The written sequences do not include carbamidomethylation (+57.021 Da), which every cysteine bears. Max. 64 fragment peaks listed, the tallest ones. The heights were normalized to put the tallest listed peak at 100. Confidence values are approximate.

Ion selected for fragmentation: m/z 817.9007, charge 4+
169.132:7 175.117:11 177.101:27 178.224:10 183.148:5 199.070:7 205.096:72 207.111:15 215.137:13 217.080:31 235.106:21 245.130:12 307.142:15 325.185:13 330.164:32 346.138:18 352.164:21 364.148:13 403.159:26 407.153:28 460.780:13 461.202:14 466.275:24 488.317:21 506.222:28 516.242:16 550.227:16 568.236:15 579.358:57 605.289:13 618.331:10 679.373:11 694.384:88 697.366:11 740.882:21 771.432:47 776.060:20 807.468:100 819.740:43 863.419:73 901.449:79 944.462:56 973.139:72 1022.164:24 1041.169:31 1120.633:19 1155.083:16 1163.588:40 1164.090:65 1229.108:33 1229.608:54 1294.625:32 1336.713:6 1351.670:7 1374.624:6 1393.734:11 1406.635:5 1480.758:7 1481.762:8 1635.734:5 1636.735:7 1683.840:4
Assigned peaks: y3 (466.275), y4 (579.358), y5 (694.384), y6 (807.468), y7²⁺ (460.780), y9 (1120.633), y10²⁺ (618.331), y11 (1336.713), y12 (1393.734), y12²⁺ (697.366), y13 (1480.758), y13²⁺ (740.882), y21²⁺ (1163.588), y21³⁺ (776.060), y22²⁺ (1229.108), y22³⁺ (819.740), y23²⁺ (1294.625), y23³⁺ (863.419), y26³⁺ (973.139), y27³⁺ (1022.164), y28³⁺ (1041.169), b2 (205.096), b3 (352.164), b5 (568.236), y21-NH3²⁺ (1155.083), b5-H2O (550.227), a2 (177.101), int(SE-H2O) (199.070), int(FS-CO) (207.111), int(TL) (215.137), int(SE) (217.080), int(FS) (235.106), int(IM) (245.130), int(SEI) (330.164), int(FSE-H2O) (346.138), int(FSE) (364.148), int(SEIM) (461.202), y21²⁺ isotope (1164.090), y22²⁺ isotope (1229.608), y13 isotope (1481.762)
Candidates, best first:
1. FGFSEIMMGTLEKDTTSGTDEALLDIYRK, secure
Modified residues: none
Molecular formula: C143H226N34O49S2
Theoretical neutral mass: 3267.5679 Da
Mass error: +1.8 ppm
Backbone bonds with an ion: 17 of 28
From protein: DNA-directed RNA polymerase subunit beta (rpoB, P60281)
Protein positions: 243-271
Organism: Mycolicibacterium smegmatis

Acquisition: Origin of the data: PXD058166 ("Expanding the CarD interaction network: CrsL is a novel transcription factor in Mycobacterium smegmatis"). Sample source (organism): Mycolicibacterium smegmatis. Conditions of this sample: material: cells; genotype: CarD-FLAG; treatment: anhydrotetracycline induction; dose: 1 ng/mL anhydrotetracycline; time: exponential phase (6 h); medium: Middlebrook 7H9 with 0.2% glycerol and 0.05% Tween 80; extract: anti-FLAG immunoprecipitation eluate. The digest was prepared with trypsin. Instrument used: Orbitrap Fusion Lumos. Fragmentation used: HCD.